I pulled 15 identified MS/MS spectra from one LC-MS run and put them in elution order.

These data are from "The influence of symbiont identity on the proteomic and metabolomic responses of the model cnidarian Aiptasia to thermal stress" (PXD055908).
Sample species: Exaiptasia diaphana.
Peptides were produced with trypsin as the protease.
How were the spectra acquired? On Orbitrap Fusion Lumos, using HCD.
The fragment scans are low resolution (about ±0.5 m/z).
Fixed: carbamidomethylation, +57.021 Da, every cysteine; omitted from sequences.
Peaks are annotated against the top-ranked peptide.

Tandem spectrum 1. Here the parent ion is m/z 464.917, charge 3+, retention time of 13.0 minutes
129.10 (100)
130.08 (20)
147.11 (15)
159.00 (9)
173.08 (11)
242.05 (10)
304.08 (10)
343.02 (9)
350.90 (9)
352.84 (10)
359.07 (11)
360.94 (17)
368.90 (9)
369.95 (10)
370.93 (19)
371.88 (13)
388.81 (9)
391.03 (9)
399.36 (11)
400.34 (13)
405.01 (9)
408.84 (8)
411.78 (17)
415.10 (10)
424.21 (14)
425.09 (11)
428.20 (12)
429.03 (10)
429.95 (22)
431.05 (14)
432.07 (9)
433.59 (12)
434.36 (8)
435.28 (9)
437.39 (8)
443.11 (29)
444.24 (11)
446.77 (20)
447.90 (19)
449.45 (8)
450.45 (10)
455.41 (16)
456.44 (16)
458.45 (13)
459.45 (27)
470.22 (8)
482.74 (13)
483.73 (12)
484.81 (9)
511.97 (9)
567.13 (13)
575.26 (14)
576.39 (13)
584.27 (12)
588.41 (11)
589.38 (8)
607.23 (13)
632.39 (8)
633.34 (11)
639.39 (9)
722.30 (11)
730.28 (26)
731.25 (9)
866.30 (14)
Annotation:
- 129.10: y1-H2O
- 147.11: y1
- 242.05: b2
- 405.01: y8^2
- 428.20: b4
- 433.59: y9^2
- 437.39: b9^2
- 511.97: y11^2
- 584.27: b6
- 607.23: y6
- 722.30: y7
- 866.30: y9
Sequence: KIEGVGSDSGKTSK
Chance of being right: 99%
Molecular formula: C57H101N17O23 | Intensity explained: 25% | Bond coverage: 9 of 13

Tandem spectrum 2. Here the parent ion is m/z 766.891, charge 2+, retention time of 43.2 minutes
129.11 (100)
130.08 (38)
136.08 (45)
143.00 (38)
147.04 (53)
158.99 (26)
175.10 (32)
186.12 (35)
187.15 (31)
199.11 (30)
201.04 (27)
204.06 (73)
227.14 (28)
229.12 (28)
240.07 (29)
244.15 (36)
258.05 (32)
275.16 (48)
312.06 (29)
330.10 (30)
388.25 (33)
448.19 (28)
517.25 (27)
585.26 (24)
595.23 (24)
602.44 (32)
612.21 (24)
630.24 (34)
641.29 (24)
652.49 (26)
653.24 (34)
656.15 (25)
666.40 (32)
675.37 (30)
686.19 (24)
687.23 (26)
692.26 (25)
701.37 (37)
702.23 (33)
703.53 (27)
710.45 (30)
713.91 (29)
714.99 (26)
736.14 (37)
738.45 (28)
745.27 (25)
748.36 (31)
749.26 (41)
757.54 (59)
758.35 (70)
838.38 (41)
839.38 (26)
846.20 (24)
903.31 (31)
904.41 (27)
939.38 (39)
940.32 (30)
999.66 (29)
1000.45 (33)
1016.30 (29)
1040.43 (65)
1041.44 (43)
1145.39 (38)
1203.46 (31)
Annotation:
- 129.11: y1-H2O
- 136.08: imm. Y
- 147.04: y1
- 186.12: y2-H2O
- 201.04: a3
- 204.06: y2
- 229.12: b3
- 275.16: y3
- 312.06: b4-H2O
- 330.10: b4
- 388.25: y4
- 517.25: y5
- 602.44: y11^2
- 612.21: y6-H2O
- 630.24: y6
- 701.37: y7
- 738.45: y14^2
- 757.54: prec-H2O^2
- 838.38: y8
- 839.38: y8 13C
- 903.31: b9
- 939.38: y9
- 1016.30: b10
- 1040.43: y10
- 1041.44: y10 13C
- 1145.39: b11
- 1203.46: y11
Sequence: GGNTYTTHALELAGK
Chance of being right: 99%
Molecular formula: C66H105N19O23 | Intensity explained: 49% | Bond coverage: 13 of 14 | Protein: VWFA domain-containing protein (A0A913XSJ3)

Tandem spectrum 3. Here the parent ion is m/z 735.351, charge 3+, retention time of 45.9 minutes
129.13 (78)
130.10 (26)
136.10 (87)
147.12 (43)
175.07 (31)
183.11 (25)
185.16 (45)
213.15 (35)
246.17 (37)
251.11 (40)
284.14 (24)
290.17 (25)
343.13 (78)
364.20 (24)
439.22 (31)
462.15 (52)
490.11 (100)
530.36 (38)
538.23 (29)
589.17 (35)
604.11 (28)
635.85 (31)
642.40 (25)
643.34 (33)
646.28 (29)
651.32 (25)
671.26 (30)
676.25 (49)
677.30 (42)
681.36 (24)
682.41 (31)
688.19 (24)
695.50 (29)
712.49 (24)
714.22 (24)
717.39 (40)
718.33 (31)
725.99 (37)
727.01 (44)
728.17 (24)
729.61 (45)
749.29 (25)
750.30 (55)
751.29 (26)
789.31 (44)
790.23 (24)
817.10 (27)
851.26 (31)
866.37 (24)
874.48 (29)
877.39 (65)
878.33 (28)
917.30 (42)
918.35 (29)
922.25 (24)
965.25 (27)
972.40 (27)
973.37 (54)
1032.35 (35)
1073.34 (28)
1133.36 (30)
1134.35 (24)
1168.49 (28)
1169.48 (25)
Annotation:
- 129.13: y1-H2O
- 136.10: imm. Y
- 147.12: y1
- 183.11: b3^2
- 251.11: b2
- 364.20: b3
- 538.23: y4
- 604.11: y10^2
- 729.61: prec-H2O^3
- 749.29: b7
- 750.30: y6
- 751.29: y6 13C
- 851.26: y7
- 877.39: y15^2
- 965.25: y8
- 972.40: b17^2
Sequence: LHISPSNM[Oxidation]TNQNTPDYLDK
Chance of being right: 99%
Molecular formula: C93H146N26O34S | Intensity explained: 28% | Bond coverage: 11 of 18

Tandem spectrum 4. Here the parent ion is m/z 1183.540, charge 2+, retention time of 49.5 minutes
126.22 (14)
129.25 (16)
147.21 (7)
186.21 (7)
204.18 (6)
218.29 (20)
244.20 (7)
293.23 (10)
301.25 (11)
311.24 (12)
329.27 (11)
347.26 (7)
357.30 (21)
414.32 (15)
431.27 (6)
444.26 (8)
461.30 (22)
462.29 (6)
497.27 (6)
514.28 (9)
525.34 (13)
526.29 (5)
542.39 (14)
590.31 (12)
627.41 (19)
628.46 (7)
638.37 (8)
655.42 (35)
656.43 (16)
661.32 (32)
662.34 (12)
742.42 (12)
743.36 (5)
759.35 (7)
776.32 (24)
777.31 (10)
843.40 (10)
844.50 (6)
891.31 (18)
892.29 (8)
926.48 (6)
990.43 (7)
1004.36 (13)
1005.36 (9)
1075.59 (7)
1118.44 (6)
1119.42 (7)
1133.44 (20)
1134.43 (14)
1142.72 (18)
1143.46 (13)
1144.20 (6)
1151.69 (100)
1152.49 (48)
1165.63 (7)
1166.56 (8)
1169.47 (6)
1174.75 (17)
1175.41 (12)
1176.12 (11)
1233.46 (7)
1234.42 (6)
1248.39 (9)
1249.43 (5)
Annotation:
- 129.25: y1-H2O
- 147.21: y1
- 218.29: y2
- 329.27: a3
- 347.26: y3
- 357.30: b3
- 414.32: b4
- 444.26: y4-NH3
- 461.30: y4
- 462.29: y4 13C
- 514.28: a5
- 525.34: b5-NH3
- 526.29: b5-NH3 13C
- 542.39: b5
- 590.31: y5
- 627.41: a6
- 638.37: b6-NH3
- 655.42: b6
- 656.43: b6 13C
- 661.32: y6
- 662.34: y6 13C
- 742.42: b7
- 743.36: b7 13C
- 759.35: y7-NH3
- 776.32: y7
- 777.31: y7 13C
- 843.40: b8
- 844.50: b8 13C
- 891.31: y8
- 892.29: y8 13C
- 990.43: b9
- 1004.36: y9
- 1005.36: y9 13C
- 1118.44: b10
- 1133.44: y10
- 1134.43: y10 13C
- 1174.75: prec-H2O^2
- 1233.46: b11
- 1234.42: b11 13C
- 1248.39: y11
- 1249.43: y11 13C
Sequence: KLDGQISTM[Oxidation]QDELDDAENEAK
Chance of being right: 99%
Molecular formula: C95H156N26O42S | Intensity explained: 61% | Bond coverage: 18 of 20

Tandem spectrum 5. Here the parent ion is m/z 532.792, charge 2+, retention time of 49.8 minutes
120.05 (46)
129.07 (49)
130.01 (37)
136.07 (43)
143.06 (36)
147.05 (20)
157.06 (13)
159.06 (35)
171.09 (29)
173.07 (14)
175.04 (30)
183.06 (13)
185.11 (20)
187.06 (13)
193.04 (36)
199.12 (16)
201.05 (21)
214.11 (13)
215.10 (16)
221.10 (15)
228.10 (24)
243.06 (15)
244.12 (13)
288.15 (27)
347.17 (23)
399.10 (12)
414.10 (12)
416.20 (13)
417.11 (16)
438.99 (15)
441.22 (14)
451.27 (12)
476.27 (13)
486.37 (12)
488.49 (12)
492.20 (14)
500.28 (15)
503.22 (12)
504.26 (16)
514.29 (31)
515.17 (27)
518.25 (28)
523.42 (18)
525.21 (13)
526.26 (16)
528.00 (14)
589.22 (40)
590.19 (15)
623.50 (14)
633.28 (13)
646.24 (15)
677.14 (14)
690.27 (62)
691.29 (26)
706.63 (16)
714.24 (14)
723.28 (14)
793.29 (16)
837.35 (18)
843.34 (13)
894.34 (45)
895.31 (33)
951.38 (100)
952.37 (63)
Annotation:
- 120.05: imm. F
- 143.06: a2
- 157.06: y1-H2O
- 171.09: b2
- 175.04: y1
- 228.10: b3
- 288.15: y2
- 347.17: a4
- 417.11: y3
- 476.27: b5 or y9^2
- 518.25: y4
- 589.22: y5
- 590.19: y5 13C
- 690.27: y6
- 691.29: y6 13C
- 837.35: y7
- 894.34: y8
- 951.38: y9
- 952.37: y9 13C
Sequence: IGGFTATELR
Chance of being right: 99%
Molecular formula: C47H77N13O15 | Intensity explained: 44% | Bond coverage: 9 of 9 | Protein: Metalloendopeptidase (A0A913X2K2)

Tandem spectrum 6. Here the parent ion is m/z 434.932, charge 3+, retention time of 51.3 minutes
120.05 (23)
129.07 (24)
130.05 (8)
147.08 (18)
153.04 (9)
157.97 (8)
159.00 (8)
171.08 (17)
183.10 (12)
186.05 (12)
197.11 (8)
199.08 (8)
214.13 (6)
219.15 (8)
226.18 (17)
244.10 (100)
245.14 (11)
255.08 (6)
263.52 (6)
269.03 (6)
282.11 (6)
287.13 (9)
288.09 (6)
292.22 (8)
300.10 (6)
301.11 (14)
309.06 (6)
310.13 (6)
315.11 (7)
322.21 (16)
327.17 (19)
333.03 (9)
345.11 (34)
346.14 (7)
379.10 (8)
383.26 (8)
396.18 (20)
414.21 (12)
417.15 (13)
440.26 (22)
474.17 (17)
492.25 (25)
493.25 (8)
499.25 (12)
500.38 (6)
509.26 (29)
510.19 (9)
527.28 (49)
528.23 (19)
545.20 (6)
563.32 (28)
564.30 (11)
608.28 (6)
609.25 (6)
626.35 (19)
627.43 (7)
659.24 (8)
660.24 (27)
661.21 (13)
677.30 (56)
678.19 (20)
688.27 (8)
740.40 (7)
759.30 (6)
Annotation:
- 120.05: imm. F
- 129.07: y1-H2O
- 147.08: y1
- 244.10: y2
- 282.11: y5^2
- 327.17: b3
- 345.11: y3
- 440.26: b4
- 474.17: y4-H2O
- 492.25: y4
- 493.25: y4 13C
- 509.26: b5-H2O
- 510.19: b5-H2O 13C
- 527.28: b5
- 528.23: b5 13C
- 545.20: y5-H2O
- 563.32: y5
- 564.30: y5 13C
- 626.35: b6
- 627.43: b6 13C
- 659.24: y6-H2O
- 660.24: y6-NH3
- 661.21: y6-NH3 13C
- 677.30: y6
- 678.19: y6 13C
- 740.40: b7
- 759.30: y7-NH3
Sequence: KVVLSVNAFTPK
Chance of being right: 99%
Molecular formula: C61H103N15O16 | Intensity explained: 64% | Bond coverage: 9 of 11 | Protein: ZP domain-containing protein (A0A913XQT1)

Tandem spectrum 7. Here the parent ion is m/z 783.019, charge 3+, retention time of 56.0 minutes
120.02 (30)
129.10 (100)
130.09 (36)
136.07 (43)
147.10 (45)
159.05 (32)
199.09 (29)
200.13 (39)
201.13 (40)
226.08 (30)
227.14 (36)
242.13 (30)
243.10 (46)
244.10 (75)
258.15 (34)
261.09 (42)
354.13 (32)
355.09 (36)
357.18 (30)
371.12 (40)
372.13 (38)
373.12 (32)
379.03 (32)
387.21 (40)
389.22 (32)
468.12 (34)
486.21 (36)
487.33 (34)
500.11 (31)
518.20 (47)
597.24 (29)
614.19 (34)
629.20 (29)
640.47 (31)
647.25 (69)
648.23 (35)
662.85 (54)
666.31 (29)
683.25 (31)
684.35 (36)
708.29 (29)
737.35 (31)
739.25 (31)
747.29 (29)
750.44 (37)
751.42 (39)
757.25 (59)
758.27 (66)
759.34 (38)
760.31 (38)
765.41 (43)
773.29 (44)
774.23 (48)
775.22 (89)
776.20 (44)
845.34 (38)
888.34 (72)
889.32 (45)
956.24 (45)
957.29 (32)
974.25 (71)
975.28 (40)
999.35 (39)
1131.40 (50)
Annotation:
- 147.10: y1
- 200.13: a2
- 243.10: y2-H2O
- 261.09: y2
- 357.18: b3
- 371.12: y3-H2O
- 389.22: y3
- 486.21: b4
- 518.20: y4
- 597.24: b5-NH3
- 614.19: b5
- 629.20: y5-H2O
- 647.25: y5
- 648.23: y5 13C
- 666.31: b11^2
- 774.23: b6
- 775.22: y6
- 776.20: y6 13C
- 845.34: b7
- 888.34: y7
- 889.32: y7 13C
- 974.25: b8
- 975.28: b8 13C
- 1131.40: y9
Sequence: QVEEQCAELEDQLQEEQNK
Chance of being right: 99%
Molecular formula: C94H151N27O41S | Intensity explained: 41% | Bond coverage: 15 of 18

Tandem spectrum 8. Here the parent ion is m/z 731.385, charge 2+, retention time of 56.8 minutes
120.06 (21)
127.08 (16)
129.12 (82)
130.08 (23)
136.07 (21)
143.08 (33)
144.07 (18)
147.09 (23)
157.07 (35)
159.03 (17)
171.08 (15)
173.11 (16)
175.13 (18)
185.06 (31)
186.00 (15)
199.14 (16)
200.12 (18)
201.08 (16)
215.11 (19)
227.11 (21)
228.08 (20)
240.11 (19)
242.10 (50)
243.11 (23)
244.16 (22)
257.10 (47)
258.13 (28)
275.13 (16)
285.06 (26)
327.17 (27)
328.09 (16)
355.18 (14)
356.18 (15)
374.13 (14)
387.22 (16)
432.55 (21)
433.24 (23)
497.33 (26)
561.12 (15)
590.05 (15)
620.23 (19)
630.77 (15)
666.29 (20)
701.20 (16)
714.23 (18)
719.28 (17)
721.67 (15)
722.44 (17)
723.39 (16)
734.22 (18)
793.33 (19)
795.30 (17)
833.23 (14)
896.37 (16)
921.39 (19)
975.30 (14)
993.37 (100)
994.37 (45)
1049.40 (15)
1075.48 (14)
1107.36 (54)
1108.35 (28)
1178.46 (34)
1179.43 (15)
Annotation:
- 129.12: y1-H2O
- 136.07: imm. Y
- 147.09: y1
- 157.07: a2
- 185.06: b2
- 242.10: b3
- 257.10: y2-H2O
- 275.13: y2
- 327.17: a4
- 355.18: b4
- 356.18: y3-H2O
- 374.13: y3
- 497.33: y8^2
- 666.29: y5
- 722.44: prec-H2O^2
- 795.30: y6
- 896.37: y7
- 993.37: y8
- 994.37: y8 13C
- 1107.36: y9
- 1108.35: y9 13C
Sequence: ALGINPTEYEVQK
Chance of being right: 99%
Molecular formula: C65H104N16O22 | Intensity explained: 46% | Bond coverage: 10 of 12 | Protein: EF-hand domain-containing protein (A0A913X8R3)

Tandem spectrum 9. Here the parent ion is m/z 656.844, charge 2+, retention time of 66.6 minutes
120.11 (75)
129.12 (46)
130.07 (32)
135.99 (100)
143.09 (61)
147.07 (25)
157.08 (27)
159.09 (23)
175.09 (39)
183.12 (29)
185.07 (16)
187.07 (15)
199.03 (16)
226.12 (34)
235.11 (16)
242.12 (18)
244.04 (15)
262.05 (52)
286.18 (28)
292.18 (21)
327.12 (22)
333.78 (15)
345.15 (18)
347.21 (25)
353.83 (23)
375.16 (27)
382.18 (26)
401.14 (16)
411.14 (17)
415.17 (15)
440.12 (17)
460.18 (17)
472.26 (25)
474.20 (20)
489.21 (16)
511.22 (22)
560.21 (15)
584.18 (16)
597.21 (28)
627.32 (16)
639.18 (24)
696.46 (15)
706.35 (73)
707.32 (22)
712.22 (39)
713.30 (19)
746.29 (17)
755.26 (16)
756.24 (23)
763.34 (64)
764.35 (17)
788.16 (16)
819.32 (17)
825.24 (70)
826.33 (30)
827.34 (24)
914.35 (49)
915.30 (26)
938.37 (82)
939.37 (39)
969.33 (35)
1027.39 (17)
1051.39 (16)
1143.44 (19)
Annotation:
- 120.11: imm. F
- 129.12: y1-H2O
- 135.99: imm. Y
- 147.07: y1
- 244.04: b3-H2O
- 262.05: b3
- 292.18: y2-H2O
- 347.21: a4
- 375.16: b4
- 411.14: y3
- 460.18: a5
- 597.21: y5
- 712.22: y6
- 713.30: y6 13C
- 755.26: b8-H2O
- 825.24: y7
- 826.33: y7 13C
- 938.37: y8
- 939.37: y8 13C
- 1051.39: y9
Sequence: GGFILIDGETYK
Chance of being right: 99%
Molecular formula: C61H93N13O19 | Intensity explained: 41% | Bond coverage: 7 of 11 | Protein: Methanethiol oxidase (A0A913X4R7)

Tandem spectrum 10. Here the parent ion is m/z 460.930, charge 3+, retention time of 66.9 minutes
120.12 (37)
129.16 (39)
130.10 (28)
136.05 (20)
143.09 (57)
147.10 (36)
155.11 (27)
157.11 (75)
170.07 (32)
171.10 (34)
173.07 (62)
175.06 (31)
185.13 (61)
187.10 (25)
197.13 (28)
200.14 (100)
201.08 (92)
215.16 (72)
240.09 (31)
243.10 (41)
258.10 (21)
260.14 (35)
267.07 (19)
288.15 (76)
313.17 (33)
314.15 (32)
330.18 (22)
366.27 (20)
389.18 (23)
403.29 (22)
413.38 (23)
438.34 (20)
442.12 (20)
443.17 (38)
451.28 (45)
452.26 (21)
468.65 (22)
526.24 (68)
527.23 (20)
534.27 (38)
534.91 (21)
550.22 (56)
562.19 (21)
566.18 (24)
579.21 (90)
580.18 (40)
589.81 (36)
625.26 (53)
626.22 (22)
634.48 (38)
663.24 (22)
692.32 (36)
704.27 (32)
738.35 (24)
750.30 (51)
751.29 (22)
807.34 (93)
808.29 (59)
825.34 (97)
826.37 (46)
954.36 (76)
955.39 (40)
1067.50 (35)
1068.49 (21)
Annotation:
- 147.10: y1
- 157.11: a2
- 185.13: b2
- 260.14: y2
- 389.18: y3
- 413.38: y7^2
- 468.65: y8-H2O^2
- 526.24: y4
- 527.23: y4 13C
- 534.27: y9^2
- 625.26: y5
- 626.22: y5 13C
- 634.48: y11^2
- 738.35: y6
- 825.34: y7
- 826.37: y7 13C
- 954.36: y8
- 955.39: y8 13C
- 1067.50: y9
- 1068.49: y9 13C
Sequence: IAELESLVHELK
Chance of being right: 99%
Molecular formula: C62H105N15O20 | Intensity explained: 33% | Bond coverage: 11 of 11

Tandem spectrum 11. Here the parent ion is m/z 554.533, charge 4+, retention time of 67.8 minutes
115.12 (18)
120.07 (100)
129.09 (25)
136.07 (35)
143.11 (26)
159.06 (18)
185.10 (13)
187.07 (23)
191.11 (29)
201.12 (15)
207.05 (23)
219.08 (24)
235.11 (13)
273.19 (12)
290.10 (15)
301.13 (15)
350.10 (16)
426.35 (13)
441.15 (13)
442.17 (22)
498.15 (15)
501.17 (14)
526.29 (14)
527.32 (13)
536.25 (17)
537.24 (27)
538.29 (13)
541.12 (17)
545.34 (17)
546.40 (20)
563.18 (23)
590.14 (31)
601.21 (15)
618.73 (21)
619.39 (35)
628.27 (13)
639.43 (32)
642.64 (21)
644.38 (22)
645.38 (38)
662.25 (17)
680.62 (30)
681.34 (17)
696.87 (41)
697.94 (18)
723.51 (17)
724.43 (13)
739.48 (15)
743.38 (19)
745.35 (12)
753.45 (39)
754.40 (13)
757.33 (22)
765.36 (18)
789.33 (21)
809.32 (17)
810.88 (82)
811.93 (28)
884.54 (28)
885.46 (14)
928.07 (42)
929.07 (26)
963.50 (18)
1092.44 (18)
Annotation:
- 115.12: a2
- 120.07: imm. F
- 143.11: b2
- 290.10: b3
- 498.15: b10^2
- 541.12: y14^3
- 545.34: y4
- 590.14: y15^3
- 619.39: y16^3
- 639.43: y11^2
- 696.87: y12^2
- 753.45: y13^2
- 789.33: y6
- 810.88: y14^2
- 884.54: y15^2
- 928.07: y16^2
- 963.50: y17^2
- 1092.44: y9
Sequence: AAFASFDIDGKGFVDEEKLR
Chance of being right: 99%
Molecular formula: C100H151N25O32 | Intensity explained: 40% | Bond coverage: 12 of 19 | Protein: EF-hand domain-containing protein (A0A913WPM8)

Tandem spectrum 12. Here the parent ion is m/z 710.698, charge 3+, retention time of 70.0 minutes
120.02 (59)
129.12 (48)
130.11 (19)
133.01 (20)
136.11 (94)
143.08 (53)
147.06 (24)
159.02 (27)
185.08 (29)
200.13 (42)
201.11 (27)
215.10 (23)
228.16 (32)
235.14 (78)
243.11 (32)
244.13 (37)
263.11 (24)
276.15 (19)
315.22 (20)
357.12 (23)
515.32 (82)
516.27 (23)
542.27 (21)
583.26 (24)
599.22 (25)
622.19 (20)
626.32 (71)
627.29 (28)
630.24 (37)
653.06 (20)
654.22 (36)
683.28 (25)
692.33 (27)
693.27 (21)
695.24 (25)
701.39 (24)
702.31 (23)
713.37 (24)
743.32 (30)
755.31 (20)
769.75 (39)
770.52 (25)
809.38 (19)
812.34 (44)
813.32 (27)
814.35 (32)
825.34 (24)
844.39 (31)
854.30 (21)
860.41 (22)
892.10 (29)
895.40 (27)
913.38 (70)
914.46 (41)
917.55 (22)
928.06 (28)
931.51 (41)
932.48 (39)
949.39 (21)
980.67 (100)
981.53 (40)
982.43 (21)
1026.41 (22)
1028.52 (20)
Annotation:
- 129.12: y1-H2O
- 143.08: a2
- 147.06: y1
- 200.13: y2-H2O
- 515.32: y5
- 516.27: y5 13C
- 599.22: b6
- 630.24: y6
- 695.24: b7-NH3
- 743.32: y7
- 825.34: b8
- 844.39: y8
- 931.51: y9
- 980.67: y18^2
Sequence: AVQDNALLVDCSTIDPSIAK
Chance of being right: 90%
Molecular formula: C90H152N24O33S | Intensity explained: 27% | Bond coverage: 9 of 19 | Protein: 3-hydroxyisobutyrate dehydrogenase (A0A913YAJ3)

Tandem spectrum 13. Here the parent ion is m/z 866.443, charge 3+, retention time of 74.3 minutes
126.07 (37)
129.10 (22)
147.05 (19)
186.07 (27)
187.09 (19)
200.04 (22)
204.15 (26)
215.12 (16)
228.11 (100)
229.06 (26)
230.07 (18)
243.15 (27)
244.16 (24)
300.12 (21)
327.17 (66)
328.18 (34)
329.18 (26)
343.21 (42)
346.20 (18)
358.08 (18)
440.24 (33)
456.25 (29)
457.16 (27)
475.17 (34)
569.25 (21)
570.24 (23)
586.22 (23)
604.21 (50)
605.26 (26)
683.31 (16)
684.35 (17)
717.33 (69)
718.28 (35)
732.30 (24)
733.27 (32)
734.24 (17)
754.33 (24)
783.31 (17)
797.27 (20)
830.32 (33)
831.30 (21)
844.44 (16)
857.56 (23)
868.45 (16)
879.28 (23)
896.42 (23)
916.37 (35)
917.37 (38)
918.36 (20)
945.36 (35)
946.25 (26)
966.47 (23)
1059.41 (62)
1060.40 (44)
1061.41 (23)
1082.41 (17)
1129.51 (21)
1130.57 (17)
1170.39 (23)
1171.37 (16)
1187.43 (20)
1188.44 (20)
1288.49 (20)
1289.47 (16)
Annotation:
- 129.10: y1-H2O
- 147.05: y1
- 200.04: a2 or y2-H2O
- 228.11: b2
- 327.17: b3
- 346.20: y3
- 440.24: b4
- 475.17: y4
- 569.25: b5
- 586.22: y5-H2O
- 604.21: y5
- 605.26: y5 13C
- 683.31: b6
- 717.33: y6
- 718.28: y6 13C
- 797.27: b7
- 830.32: y7
- 831.30: y7 13C
- 868.45: a8
- 879.28: b8-NH3
- 896.42: b8
- 945.36: y8
- 946.25: y8 13C
- 1059.41: y9
- 1060.40: y9 13C
- 1082.41: b10
- 1187.43: y10
- 1288.49: y11
- 1289.47: y11 13C
Sequence: INVLENNVGELNTQNDILEEQAK
Chance of being right: 99%
Molecular formula: C109H181N31O42 | Intensity explained: 52% | Bond coverage: 18 of 22 | Protein: Uncharacterized protein (A0A913WWE5)

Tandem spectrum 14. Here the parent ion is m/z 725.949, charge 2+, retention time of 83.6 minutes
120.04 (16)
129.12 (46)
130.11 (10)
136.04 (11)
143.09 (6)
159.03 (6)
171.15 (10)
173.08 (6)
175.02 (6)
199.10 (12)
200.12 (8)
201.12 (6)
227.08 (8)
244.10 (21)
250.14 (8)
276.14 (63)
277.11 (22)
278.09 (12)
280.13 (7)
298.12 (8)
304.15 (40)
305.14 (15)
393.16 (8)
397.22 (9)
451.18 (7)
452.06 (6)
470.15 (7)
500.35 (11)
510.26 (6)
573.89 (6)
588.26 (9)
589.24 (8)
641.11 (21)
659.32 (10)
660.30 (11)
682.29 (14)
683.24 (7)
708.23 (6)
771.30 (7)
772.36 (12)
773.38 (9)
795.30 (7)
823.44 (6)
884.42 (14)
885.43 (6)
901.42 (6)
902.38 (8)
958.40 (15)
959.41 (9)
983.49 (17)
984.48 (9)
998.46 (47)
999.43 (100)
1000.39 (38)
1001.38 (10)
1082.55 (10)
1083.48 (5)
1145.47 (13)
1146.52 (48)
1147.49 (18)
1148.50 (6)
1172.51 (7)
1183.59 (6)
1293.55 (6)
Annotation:
- 129.12: y1-H2O
- 143.09: a2
- 171.15: b2
- 227.08: y2-NH3
- 244.10: y2
- 250.14: b3-H2O
- 451.18: b5-NH3
- 641.11: y12^2
- 771.30: y7
- 795.30: b8
- 884.42: y8
- 885.43: y8 13C
- 983.49: y9
- 984.48: y9 13C
- 1082.55: y10
- 1083.48: y10 13C
- 1183.59: y11
Sequence: VAPTVVLDVISIPK
Chance of being right: 90%
Molecular formula: C68H119N15O19 | Intensity explained: 22% | Bond coverage: 8 of 13

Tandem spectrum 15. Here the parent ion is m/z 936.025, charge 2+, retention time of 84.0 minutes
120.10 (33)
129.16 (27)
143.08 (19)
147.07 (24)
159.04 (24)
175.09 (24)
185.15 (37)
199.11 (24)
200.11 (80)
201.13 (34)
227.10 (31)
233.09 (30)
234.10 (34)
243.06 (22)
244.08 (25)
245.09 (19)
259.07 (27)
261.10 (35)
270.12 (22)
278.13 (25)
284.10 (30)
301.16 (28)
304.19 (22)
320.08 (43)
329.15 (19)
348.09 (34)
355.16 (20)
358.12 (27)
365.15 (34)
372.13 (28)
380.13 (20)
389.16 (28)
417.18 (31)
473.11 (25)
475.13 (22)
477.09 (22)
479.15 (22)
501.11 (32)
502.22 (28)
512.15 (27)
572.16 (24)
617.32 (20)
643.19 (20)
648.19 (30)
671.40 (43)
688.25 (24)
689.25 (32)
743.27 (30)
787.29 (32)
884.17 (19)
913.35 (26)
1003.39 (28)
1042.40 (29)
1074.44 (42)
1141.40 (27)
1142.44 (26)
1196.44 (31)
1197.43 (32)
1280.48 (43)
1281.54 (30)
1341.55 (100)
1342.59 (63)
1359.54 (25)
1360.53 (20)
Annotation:
- 120.10: imm. F
- 175.09: y1
- 233.09: a2
- 243.06: b2-H2O
- 244.08: b2-NH3
- 261.10: b2
- 389.16: a4
- 417.18: b4
- 512.15: b5-H2O
- 671.40: y13^2
- 688.25: y6
- 787.29: y7
- 1003.39: y9
- 1074.44: y10
- 1341.55: y13
- 1342.59: y13 13C
Sequence: LFVGLPGLATDVQTVANR
Chance of being right: 90%
Molecular formula: C84H139N23O25 | Intensity explained: 30% | Bond coverage: 8 of 17 | Protein: Proteasome subunit beta (A0A913XKY2)